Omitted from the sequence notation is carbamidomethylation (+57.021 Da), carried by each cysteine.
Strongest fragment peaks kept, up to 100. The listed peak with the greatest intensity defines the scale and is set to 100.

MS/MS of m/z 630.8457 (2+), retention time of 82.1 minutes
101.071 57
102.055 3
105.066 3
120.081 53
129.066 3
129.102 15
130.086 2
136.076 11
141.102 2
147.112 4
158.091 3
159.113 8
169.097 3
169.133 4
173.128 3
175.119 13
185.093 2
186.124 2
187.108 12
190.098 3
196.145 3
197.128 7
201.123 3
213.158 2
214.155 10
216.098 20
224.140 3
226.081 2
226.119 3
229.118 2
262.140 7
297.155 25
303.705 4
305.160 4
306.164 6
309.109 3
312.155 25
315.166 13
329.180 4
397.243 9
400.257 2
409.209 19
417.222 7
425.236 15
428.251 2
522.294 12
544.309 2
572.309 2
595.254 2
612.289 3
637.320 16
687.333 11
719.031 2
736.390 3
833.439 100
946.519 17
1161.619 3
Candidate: VSQLPVDIFDK, probability 99%
Modifications: none; Molecular formula: C58H93N13O18; Cleavages seen: 10 of 10; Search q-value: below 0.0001; Protein's organism: Streptococcus mutans; Measured neutral mass: 1259.677 Da; Order taken from the database: none
Ions assigned: {"833.44": "y7", "101.07": "Q immonium", "120.08": "F immonium", "297.16": "b3-H2O", "312.16": "internal PVD", "216.10": "internal SQ", "409.21": "y3", "946.52": "y8", "637.32": "y5", "129.10": "y1-H2O", "315.17": "b3", "187.11": "b2", "522.29": "y4", "687.33": "internal PVDIFD", "159.11": "a2", "197.13": "internal PV", "262.14": "y2", "417.22": "y7^2", "169.13": "internal PV-CO", "147.11": "y1", "329.18": "internal SQL", "736.39": "y6", "169.10": "b2-H2O", "1161.62": "y10", "201.12": "internal DI-CO", "428.25": "b4", "130.09": "y1-NH3", "229.12": "internal DI", "572.31": "y10-H2O^2", "400.26": "a4"}

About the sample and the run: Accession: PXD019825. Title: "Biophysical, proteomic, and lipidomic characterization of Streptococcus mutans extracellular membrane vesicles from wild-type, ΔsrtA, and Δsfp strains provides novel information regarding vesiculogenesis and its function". Taxon: Streptococcus mutans serotype C. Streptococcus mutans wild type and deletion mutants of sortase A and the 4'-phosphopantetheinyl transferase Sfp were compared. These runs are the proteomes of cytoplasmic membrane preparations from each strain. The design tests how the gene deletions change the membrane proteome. Sample details: material: cytoplasmic membrane; medium: Terleckyj defined medium; genotype: sfp deletion. Digestion of the proteins employed trypsin. MS instrument: Q Exactive HF.